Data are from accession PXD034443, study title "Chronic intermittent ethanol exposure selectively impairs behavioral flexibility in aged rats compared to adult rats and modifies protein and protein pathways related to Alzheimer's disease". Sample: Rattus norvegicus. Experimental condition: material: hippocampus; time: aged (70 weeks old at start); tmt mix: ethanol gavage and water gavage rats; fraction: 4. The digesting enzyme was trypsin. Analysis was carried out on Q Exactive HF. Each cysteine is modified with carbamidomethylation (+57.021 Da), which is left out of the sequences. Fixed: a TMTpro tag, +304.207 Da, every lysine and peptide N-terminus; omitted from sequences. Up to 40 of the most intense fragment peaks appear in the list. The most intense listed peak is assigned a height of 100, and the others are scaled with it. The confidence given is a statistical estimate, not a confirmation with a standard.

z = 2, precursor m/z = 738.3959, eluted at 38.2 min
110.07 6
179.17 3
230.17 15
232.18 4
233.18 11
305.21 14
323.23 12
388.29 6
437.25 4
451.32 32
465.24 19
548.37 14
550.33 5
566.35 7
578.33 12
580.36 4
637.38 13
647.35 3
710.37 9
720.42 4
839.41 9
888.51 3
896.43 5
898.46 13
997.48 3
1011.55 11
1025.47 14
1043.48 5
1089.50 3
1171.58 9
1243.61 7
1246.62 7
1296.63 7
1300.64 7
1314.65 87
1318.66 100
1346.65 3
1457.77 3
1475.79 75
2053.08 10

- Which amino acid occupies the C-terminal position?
  Lysine (K).

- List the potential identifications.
  CLCTGEK
Confidence in the match: 99%

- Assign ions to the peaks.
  {"tag ion": 305.21, "a1": 437.25, "y1": 451.32, "b1": 465.24, "a2": 550.33, "b2": 578.33, "y2": 580.36, "y3": 637.38, "a3": 710.37, "y4-H2O": 720.42, "b4": 839.41, "b5": 896.43, "y5": 898.46, "a6": 997.48, "y6": 1011.55, "b6": 1025.47, "parent": 1475.79}